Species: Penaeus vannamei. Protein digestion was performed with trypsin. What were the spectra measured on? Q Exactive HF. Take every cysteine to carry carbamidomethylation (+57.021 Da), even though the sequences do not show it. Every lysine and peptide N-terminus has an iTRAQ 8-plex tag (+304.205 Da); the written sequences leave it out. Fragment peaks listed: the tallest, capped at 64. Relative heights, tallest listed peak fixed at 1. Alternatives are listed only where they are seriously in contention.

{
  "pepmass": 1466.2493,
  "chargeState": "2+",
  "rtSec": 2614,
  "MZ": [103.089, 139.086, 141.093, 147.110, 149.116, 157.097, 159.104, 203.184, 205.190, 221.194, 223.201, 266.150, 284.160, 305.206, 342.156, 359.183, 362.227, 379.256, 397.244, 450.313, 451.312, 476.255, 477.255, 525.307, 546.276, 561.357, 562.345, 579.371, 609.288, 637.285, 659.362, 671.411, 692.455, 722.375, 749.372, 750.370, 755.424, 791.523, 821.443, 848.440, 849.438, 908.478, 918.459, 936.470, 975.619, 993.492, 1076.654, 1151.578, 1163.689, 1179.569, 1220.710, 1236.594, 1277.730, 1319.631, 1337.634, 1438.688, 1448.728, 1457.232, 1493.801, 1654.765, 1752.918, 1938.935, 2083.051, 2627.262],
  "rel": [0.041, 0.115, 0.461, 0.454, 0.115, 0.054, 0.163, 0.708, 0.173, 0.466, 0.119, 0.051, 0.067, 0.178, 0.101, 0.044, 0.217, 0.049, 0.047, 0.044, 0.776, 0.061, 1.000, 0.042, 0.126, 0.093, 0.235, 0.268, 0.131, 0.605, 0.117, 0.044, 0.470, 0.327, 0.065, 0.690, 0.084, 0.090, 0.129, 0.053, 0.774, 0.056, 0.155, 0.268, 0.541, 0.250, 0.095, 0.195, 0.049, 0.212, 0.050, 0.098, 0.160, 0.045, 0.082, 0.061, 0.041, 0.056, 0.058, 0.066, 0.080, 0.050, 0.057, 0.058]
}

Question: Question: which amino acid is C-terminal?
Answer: That is lysine (K).

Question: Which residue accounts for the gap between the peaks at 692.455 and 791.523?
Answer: Difference 99.068, in line with valine (V) (residue mass 99.068).

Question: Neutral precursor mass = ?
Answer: It comes to 2930.484 Da, via (m/z − 1.00728) × 2.

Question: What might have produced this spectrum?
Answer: GDCIVSGWGTTSEGGSTPSVLQK 99%

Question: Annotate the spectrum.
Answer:
451.312  y1
579.371  y2
692.455  y3
791.523  y4
975.619  y6
1076.654  y7
1163.689  y8
1220.710  y9
1277.730  y10
1493.801  y12
848.440  y14^2
1752.918  y15
2083.051  y18
362.227  b1
477.255  b2
637.285  b3
750.370  b4
849.438  b5
936.470  b6
993.492  b7
1179.569  b8
1236.594  b9
1337.634  b10
1438.688  b11
1654.765  b13
562.345  y2-NH3
918.459  b6-H2O
1319.631  b10-H2O
609.288  a3
722.375  a4
821.443  a5
908.478  a6
1151.578  a8
1457.232  parent-H2O^2
266.150  int(PSV-H2O)
284.160  int(PSV)
397.244  int(PSVL)